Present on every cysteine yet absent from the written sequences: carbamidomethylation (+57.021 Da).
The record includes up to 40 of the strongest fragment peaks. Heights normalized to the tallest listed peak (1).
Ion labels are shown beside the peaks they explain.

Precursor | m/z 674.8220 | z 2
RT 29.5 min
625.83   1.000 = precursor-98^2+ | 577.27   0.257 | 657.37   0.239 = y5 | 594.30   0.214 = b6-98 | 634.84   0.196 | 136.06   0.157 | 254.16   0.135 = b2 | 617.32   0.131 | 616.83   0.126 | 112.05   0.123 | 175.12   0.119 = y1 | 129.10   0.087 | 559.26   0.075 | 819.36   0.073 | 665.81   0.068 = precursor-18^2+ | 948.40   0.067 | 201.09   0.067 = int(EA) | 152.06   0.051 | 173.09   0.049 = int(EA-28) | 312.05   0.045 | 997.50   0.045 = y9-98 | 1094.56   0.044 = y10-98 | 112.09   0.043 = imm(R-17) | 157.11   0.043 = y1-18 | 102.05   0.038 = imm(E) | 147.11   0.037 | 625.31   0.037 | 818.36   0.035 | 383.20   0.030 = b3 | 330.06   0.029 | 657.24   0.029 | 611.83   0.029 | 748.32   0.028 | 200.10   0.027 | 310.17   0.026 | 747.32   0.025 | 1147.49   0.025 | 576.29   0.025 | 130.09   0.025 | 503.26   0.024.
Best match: RPEAAS[+79.9663]PQKER, 99%
Mods: phosphorylation on S6 | Monoisotopic mass: 1347.6296 Da | Precursor error: -0.1 ppm | Bonds covered: 4 of 10 | Taxon: Rattus norvegicus | Measured neutral mass: 1347.629 Da

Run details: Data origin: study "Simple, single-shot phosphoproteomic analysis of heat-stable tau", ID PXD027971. Organisms in this study: Macaca mulatta and Rattus norvegicus. Protein cleavage by trypsin. For these measurements the instrument was Q Exactive.